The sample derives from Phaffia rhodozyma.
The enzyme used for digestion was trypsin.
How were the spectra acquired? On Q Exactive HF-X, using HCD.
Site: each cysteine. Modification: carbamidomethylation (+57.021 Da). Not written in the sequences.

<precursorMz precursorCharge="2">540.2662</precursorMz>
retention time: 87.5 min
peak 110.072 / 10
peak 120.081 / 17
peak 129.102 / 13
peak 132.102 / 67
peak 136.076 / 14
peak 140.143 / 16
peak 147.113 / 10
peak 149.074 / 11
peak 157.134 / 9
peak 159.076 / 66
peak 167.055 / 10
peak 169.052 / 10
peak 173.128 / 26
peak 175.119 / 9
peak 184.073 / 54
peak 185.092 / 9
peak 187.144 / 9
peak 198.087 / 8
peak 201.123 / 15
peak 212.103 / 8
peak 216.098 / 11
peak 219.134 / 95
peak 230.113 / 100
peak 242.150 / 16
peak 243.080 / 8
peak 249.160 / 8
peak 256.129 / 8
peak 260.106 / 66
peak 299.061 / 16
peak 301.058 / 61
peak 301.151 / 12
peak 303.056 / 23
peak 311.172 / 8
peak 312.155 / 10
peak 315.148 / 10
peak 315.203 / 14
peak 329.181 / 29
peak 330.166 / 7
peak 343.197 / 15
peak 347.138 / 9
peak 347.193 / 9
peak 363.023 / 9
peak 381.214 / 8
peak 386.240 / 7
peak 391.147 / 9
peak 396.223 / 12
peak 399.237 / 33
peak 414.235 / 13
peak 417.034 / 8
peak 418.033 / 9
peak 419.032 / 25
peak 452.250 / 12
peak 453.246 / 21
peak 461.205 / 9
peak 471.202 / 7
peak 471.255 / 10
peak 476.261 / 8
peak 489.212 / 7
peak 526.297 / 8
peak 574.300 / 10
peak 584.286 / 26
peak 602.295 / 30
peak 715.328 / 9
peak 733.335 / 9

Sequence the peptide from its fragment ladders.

The 2+ precursor ion, m/z 540.2662, has neutral mass 1078.518 Da.

y series | from C-terminus | start H2O + H+ (19.018):
y1 132.102: +113.084 = L/I
y2 219.134: +87.032 = S
y3 347.193: +128.059 = Q
Last y -> MH+ (whole peptide): 732.33 = a gap, left open

b series, read from the N-terminus, starting from a proton (1.007):
b2 159.076: +158.069 = a gap, perhaps A + S, or G + T
b3 230.113: +71.037 = A
b4 343.197: +113.084 = L/I
b5 414.235: +71.038 = A
b6 471.255: +57.020 = G
b7 602.295: +131.040 = M
b8 733.335: +131.040 = M
What remains between the final b ion and the whole peptide (MH+, less water)? 328.18 = a gap, left open

Reading, N- to C-terminus: <158.069>ALAGMMQSL (unresolved stretches are given as masses). Read L as L or I.

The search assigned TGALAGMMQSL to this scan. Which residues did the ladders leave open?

158.069: TG, 158.069 by calculation
Calculated mass 1078.515 Da; observed 1078.518 Da.

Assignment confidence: confident, 99%
Ion assignments: [(132.102, "y1"), (159.076, "b2"), (198.087, "int(QS-H2O)"), (201.123, "y2-H2O"), (212.103, "b3-H2O"), (216.098, "int(QS)"), (219.134, "y2"), (230.113, "b3"), (242.150, "int(GAL)"), (260.106, "int(MQ)"), (315.203, "a4"), (329.181, "y3-H2O"), (330.166, "y3-NH3"), (343.197, "b4"), (347.138, "int(MQS)"), (347.193, "y3"), (386.240, "a5"), (391.147, "int(MMQ)"), (396.223, "b5-H2O"), (414.235, "b5"), (453.246, "b6-H2O"), (461.205, "y4-NH3"), (471.255, "b6"), (574.300, "a7"), (584.286, "b7-H2O"), (602.295, "b7"), (715.328, "b8-H2O"), (733.335, "b8")]